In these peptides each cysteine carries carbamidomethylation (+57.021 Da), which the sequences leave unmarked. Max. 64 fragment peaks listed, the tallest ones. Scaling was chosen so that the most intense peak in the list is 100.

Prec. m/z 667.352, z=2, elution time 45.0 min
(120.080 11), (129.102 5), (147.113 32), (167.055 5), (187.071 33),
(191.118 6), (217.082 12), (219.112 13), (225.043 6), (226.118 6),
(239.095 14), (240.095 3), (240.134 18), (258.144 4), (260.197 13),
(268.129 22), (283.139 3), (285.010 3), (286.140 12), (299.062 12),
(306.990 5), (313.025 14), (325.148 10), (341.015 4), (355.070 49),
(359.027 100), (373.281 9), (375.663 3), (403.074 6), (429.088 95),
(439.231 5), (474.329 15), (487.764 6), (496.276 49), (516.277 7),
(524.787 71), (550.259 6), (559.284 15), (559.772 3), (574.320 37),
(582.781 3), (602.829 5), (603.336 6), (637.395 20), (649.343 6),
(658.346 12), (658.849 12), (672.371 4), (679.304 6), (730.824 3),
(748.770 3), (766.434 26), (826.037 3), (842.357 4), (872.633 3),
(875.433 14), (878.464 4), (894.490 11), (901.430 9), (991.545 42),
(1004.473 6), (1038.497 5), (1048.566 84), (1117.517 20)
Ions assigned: {"y1-H2O": 129.102, "y1": 147.113, "b2": 187.071, "internal PQ": 226.118, "a3": 258.144, "y2": 260.197, "b3-H2O": 268.129, "internal GPQ": 283.139, "b3": 286.140, "b4-H2O": 325.148, "y3": 373.281, "y7-NH3++": 439.231, "y4": 474.329, "y8-NH3++": 487.764, "y8++": 496.276, "y9-NH3++": 516.277, "y9++": 524.787, "b6-H2O": 550.259, "y10++": 574.320, "y11++": 602.829, "y11++ isotope": 603.336, "y5": 637.395, "precursor-H2O++": 658.346, "precursor-H2O++ isotope": 658.849, "b7-H2O": 679.304, "y6": 766.434, "y7": 894.490, "y8": 991.545, "y9": 1048.566}
Proposed peptides:
  EGVGPQEYTLLK (0.99)
Molecular formula: C60H96N14O20; Matched intensity: 54%; Protein's organism: Homo sapiens

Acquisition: Taxon: Homo sapiens. The method of fragmentation was HCD.